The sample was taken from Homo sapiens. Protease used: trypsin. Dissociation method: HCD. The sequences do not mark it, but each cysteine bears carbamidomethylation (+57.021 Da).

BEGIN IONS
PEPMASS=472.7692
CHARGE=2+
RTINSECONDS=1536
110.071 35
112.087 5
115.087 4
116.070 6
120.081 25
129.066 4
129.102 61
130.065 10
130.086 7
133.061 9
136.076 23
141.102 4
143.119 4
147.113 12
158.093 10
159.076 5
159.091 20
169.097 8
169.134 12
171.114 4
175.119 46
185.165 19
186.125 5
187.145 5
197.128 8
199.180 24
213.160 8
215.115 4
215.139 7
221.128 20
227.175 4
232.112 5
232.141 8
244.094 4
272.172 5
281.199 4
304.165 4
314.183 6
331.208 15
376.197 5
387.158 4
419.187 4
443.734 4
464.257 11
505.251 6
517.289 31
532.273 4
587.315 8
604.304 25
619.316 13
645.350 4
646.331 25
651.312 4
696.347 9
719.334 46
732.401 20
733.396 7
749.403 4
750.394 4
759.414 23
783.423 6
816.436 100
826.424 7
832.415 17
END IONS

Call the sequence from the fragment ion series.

Precursor at m/z 472.7692 and 2+, hence neutral mass 943.524 Da.

y-ion series, C-terminus onward, starting at 19.018 (water plus a proton):
y1 175.119: +156.101 = R
y2 232.141: +57.022 = G
y3 331.208: +99.067 = V
y4 517.289: +186.081 = W
y5 646.331: +129.042 = E
y6 759.414: +113.083 = L/I
y7 816.436: +57.022 = G
Interval from the last y ion to the full peptide (MH+): 128.10 = K

The matched peptide is KGLEWVGR, calculated mass 943.524 Da. The masses do not tell L from I, so that choice is not read from the ladders.

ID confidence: confident
Peak labels: 175.12 y1+, 232.14 y2+, 331.21 y3+, 517.29 y4+, 646.33 y5+, 759.41 y6+, 816.44 y7+, 186.13 b2+, 158.09 y1-NH3+, 215.12 y2-NH3+, 314.18 y3-NH3+, 169.10 b2-NH3+, 281.20 b3-H2O+, 464.26 precursor-NH3++, 112.09 R-NH3 immonium, 159.09 W immonium